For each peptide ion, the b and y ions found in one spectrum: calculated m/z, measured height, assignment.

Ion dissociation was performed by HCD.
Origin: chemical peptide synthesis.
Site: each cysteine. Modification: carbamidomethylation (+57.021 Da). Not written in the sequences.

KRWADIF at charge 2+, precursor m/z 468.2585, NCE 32
<pre>
166.086: 0.39 <y1>
271.664: 0.01 <b4(2+)>
279.170: 0.06 <y2>
285.203: 0.03 <b2>
329.177: 0.44 <b5(2+)>
385.719: 0.10 <b6(2+)>
471.283: 0.01 <b3>
542.320: 0.07 <b4>
657.347: 1.00 <b5>
770.431: 0.20 <b6>
807.415: 0.02 <y6>
</pre>

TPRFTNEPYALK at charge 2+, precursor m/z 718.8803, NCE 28
<pre>
147.113: 0.66 <y1>
199.108: 0.01 <b2>
260.197: 0.61 <y2>
331.234: 0.41 <y3>
355.209: 0.07 <b3>
423.709: 0.14 <b7(2+)>
472.235: 0.61 <b8(2+)>
494.297: 0.05 <y4>
502.277: 0.01 <b4>
553.767: 0.39 <b9(2+)>
589.285: 0.59 <b10(2+)>
591.350: 0.75 <y5>
603.325: 0.05 <b5>
619.830: 0.11 <y10(2+)>
645.828: 0.16 <b11(2+)>
668.356: 0.13 <y11(2+)>
717.368: 0.12 <b6>
720.393: 0.02 <y6>
834.436: 0.01 <y7>
846.410: 1.00 <b7>
935.483: 0.04 <y8>
943.463: 0.03 <b8>
1082.552: 0.08 <y9>
1106.526: 0.32 <b9>
1177.564: 0.80 <b10>
1290.648: 0.43 <b11>
</pre>

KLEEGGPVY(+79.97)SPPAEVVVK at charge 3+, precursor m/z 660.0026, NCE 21
<pre>
147.113: 0.02 <y1>
246.181: 0.01 <y2>
345.250: 0.01 <y3>
356.187: 0.04 <b7(2+)>
371.229: 0.04 <b3>
405.721: 0.02 <b8(2+)>
419.755: 1.00 <y8(2+)>
463.271: 0.11 <y9(2+)>
500.271: 0.02 <b4>
527.236: 0.56 <b9(2+)>
570.752: 0.36 <b10(2+)>
584.786: 0.05 <y10(2+)>
614.314: 0.06 <b6>
619.279: 0.08 <b11(2+)>
644.398: 0.02 <y6>
682.847: 0.05 <y12(2+)>
711.367: 0.02 <b7>
739.868: 0.02 <y14(2+)>
741.451: 0.46 <y7>
767.845: 0.02 <b14(2+)>
804.389: 0.01 <y15(2+)>
810.436: 0.31 <b8>
817.379: 0.02 <b15(2+)>
838.503: 0.60 <y8>
866.913: 0.02 <b16(2+)>
916.448: 0.02 <b17(2+)>
925.535: 0.20 <y9>
1053.465: 0.10 <b9>
1140.497: 0.35 <b10>
1168.565: 0.07 <y10>
</pre>

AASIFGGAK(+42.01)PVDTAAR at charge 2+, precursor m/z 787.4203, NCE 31
<pre>
143.081: 0.06 <b2>
175.119: 0.05 <y1>
230.114: 0.25 <b3>
246.156: 0.02 <y2>
317.193: 0.03 <y3>
343.198: 0.08 <b4>
418.241: 0.26 <y4>
450.251: 0.03 <y8(2+)>
490.266: 0.02 <b5>
533.268: 0.07 <y5>
616.325: 0.05 <y12(2+)>
632.336: 0.02 <y6>
729.389: 0.96 <y7>
899.495: 0.28 <y8>
970.532: 0.14 <y9>
1027.553: 0.32 <y10>
1084.575: 1.00 <y11>
1231.643: 0.73 <y12>
1344.727: 0.03 <y13>
</pre>

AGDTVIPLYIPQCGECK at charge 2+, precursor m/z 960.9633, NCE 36
<pre>
129.066: 0.03 <b2>
244.093: 0.07 <b3>
307.143: 0.09 <y2>
345.140: 0.16 <b4>
444.209: 0.16 <b5>
493.208: 0.07 <y4>
557.293: 0.01 <b6>
653.238: 0.23 <y5>
781.297: 0.04 <y6>
878.349: 1.00 <y7>
991.434: 0.09 <y8>
1154.497: 0.04 <y9>
1267.581: 0.01 <y10>
1364.634: 0.12 <y11>
</pre>

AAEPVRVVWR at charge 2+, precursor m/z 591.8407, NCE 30
<pre>
143.081: 0.22 <b2>
175.119: 0.37 <y1>
272.124: 0.08 <b3>
361.198: 0.07 <y2>
456.282: 1.00 <y7(2+)>
460.267: 0.07 <y3>
504.785: 0.01 <b9(2+)>
520.804: 0.05 <y8(2+)>
556.322: 0.02 <y9(2+)>
559.335: 0.09 <y4>
624.346: 0.02 <b6>
723.415: 0.02 <b7>
822.483: 0.14 <b8>
911.557: 0.01 <y7>
1008.562: 0.28 <b9>
</pre>

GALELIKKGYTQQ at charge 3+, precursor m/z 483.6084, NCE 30
<pre>
129.066: 0.35 <b2>
147.076: 1.00 <y1>
242.150: 0.21 <b3>
275.135: 0.03 <y2>
371.193: 0.18 <b4>
484.277: 0.56 <b5>
539.816: 0.17 <y9(2+)>
587.845: 0.16 <b11(2+)>
597.361: 0.08 <b6>
604.338: 0.25 <y10(2+)>
651.874: 0.20 <b12(2+)>
660.880: 0.58 <y11(2+)>
852.457: 0.12 <y7>
965.541: 0.05 <y8>
</pre>

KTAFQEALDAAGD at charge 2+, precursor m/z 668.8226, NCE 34
<pre>
134.045: 0.64 <y1>
191.066: 1.00 <y2>
230.150: 0.05 <b2>
262.103: 0.31 <y3>
301.187: 0.07 <b3>
333.140: 0.07 <y4>
353.182: 0.12 <b6(2+)>
388.701: 0.17 <b7(2+)>
445.243: 0.04 <b8(2+)>
448.167: 0.02 <y5>
448.255: 0.12 <b4>
502.756: 0.24 <b9(2+)>
538.275: 0.05 <b10(2+)>
561.251: 0.01 <y6>
576.314: 0.11 <b5>
632.289: 0.01 <y7>
705.357: 0.22 <b6>
776.394: 0.42 <b7>
889.478: 0.16 <b8>
1004.505: 0.44 <b9>
1075.542: 0.23 <b10>
1146.579: 0.08 <b11>
</pre>

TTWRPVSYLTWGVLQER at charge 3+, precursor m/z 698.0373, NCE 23
<pre>
175.119: 0.04 <y1>
203.103: 0.03 <b2>
304.162: 0.08 <y2>
432.220: 0.19 <y3>
444.240: 0.25 <y7(2+)>
494.764: 0.17 <y8(2+)>
496.253: 0.10 <b8(2+)>
545.304: 0.32 <y4>
551.306: 0.03 <y9(2+)>
552.795: 0.23 <b9(2+)>
603.319: 0.29 <b10(2+)>
644.373: 0.21 <y5>
696.359: 0.07 <b11(2+)>
701.394: 1.00 <y6>
724.870: 0.20 <b12(2+)>
741.404: 0.04 <b6>
774.414: 0.12 <y13(2+)>
828.436: 0.04 <b7>
830.946: 0.03 <b14(2+)>
887.473: 0.38 <y7>
945.505: 0.06 <y15(2+)>
988.521: 0.25 <y8>
991.500: 0.18 <b8>
1101.605: 0.02 <y9>
1104.584: 0.19 <b9>
1205.631: 0.21 <b10>
</pre>

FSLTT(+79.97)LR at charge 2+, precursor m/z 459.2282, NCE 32
<pre>
175.119: 0.64 <y1>
235.108: 0.83 <b2>
285.636: 0.02 <y4(2+)>
288.203: 1.00 <y2>
342.178: 0.08 <y5(2+)>
348.192: 0.01 <b3>
449.239: 0.02 <b4>
469.217: 0.09 <y3>
570.265: 0.42 <y4>
683.349: 0.63 <y5>
770.381: 0.87 <y6>
</pre>

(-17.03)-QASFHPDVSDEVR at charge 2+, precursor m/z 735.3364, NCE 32
<pre>
175.119: 0.08 <y1>
270.108: 0.01 <b3>
274.187: 0.18 <y2>
403.230: 0.11 <y3>
458.722: 0.03 <y8(2+)>
518.257: 0.07 <y4>
527.252: 0.17 <y9(2+)>
554.236: 0.29 <b5>
605.289: 0.05 <y5>
704.357: 0.19 <y6>
766.315: 0.04 <b7>
819.384: 0.06 <y7>
865.384: 0.02 <b8>
916.437: 1.00 <y8>
1053.496: 0.05 <y9>
1067.443: 0.04 <b10>
1196.485: 0.04 <b11>
</pre>

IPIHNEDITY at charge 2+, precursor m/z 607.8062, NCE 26
<pre>
182.081: 0.58 <y1>
211.144: 0.03 <b2>
283.129: 0.84 <y2>
396.213: 0.02 <y3>
410.203: 0.23 <b7(2+)>
461.287: 0.05 <b4>
466.745: 0.09 <b8(2+)>
517.269: 0.35 <b9(2+)>
551.264: 0.02 <y9(2+)>
575.330: 0.03 <b5>
704.373: 0.06 <b6>
819.400: 0.72 <b7>
891.384: 0.02 <y7>
932.484: 1.00 <b8>
1033.531: 0.35 <b9>
1101.521: 0.05 <y9>
</pre>

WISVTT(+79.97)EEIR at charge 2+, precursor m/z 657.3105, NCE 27
<pre>
175.119: 0.08 <y1>
288.203: 0.06 <y2>
300.171: 0.24 <b2>
387.203: 0.07 <b3>
417.246: 0.05 <y3>
546.288: 0.07 <y4>
828.350: 0.12 <y6>
927.418: 0.10 <y7>
1014.450: 1.00 <y8>
1127.534: 0.06 <y9>
</pre>